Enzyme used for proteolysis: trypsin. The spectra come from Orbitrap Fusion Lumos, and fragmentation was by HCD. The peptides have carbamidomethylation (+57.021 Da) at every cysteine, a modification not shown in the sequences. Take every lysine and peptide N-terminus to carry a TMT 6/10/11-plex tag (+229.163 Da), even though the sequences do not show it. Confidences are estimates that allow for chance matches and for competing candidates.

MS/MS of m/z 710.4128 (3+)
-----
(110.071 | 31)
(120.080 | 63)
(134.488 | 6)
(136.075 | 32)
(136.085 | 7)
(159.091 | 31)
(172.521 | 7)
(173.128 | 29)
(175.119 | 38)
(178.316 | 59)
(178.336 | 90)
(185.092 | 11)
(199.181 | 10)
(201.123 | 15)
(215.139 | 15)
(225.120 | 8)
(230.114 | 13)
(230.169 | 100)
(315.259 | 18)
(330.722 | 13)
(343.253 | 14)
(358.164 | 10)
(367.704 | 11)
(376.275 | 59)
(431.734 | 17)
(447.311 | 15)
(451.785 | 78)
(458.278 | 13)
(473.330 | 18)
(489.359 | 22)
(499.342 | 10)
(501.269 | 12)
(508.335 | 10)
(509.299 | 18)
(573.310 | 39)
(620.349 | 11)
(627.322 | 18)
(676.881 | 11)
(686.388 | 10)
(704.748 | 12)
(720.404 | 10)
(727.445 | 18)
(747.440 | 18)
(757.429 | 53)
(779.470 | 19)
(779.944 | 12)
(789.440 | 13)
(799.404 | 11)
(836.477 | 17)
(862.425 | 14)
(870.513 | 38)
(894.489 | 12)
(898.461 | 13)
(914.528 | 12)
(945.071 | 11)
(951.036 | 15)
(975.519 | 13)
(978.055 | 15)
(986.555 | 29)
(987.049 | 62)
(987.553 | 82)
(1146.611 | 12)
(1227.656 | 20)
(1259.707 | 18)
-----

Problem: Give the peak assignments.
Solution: 230.169 -> tag ion | 451.785 -> y5++ | 757.429 -> b5 | 573.310 -> b3 | 175.119 -> y1 | 870.513 -> b6 | 1227.656 -> b9 | 315.259 -> a1 | 1259.707 -> y8 | 509.299 -> y6++ | 836.477 -> y12++ | 978.055 -> b13++ | 343.253 -> b1 | 458.278 -> b2 | 330.722 -> y3++ | 704.748 -> precursor-NH3+++ | 1146.611 -> y7 | 686.388 -> b4

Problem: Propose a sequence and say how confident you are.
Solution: LDDLALLEDLEKQR
ID confidence: 0.99

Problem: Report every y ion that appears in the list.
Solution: y1, y3, y5, y6, y7, y8 and y12.